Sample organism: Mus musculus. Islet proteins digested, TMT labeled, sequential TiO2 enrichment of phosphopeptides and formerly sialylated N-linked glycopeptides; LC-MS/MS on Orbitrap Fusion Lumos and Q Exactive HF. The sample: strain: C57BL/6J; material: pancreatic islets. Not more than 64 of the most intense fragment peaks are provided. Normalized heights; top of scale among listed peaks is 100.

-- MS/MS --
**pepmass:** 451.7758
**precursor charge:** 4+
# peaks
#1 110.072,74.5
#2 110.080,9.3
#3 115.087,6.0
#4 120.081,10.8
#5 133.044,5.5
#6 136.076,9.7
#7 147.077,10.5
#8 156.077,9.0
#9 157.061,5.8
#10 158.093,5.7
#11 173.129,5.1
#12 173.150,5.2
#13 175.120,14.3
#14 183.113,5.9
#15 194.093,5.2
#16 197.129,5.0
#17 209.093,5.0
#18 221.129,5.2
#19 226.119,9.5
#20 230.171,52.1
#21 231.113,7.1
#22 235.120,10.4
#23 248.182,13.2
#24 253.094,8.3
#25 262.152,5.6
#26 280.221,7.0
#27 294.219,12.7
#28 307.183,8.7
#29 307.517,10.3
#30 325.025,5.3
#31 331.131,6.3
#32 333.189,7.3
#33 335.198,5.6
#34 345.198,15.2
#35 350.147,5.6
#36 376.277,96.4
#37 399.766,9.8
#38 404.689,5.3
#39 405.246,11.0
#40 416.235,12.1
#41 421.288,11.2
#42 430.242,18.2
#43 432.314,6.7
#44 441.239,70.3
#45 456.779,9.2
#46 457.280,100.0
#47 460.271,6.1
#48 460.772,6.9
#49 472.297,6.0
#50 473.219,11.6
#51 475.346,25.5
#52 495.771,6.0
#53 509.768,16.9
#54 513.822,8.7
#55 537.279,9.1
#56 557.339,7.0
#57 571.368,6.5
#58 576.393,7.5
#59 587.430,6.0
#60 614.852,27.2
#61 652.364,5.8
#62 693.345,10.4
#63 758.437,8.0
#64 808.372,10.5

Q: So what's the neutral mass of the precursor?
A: From (m/z − 1.00728) × 4 we get 1803.074 Da.

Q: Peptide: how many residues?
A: Number of residues: 10.

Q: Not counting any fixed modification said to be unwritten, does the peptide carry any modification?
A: Reportable modification: yes; a TMT 6/10/11-plex tag on the N-terminus, a TMT 6/10/11-plex tag on K1, deamidation on N4 and a TMT 6/10/11-plex tag on K10.

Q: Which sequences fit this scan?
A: [+229.1629]-K[+229.1629]PNN[+0.9840]LSDTVK[+229.1629] (90%); [+229.1629]-K[+229.1629]PN[+0.9840]NLSDTVK[+229.1629] (10%)

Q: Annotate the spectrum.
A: 230.171 is cleaved tag, 294.219 is b1^2, 376.277 is y1, 399.766 is b3^2, 457.280 is b4^2, 475.346 is y2, 513.822 is b5^2, 557.339 is b6^2, 576.393 is y3, 587.430 is b1, 614.852 is b7^2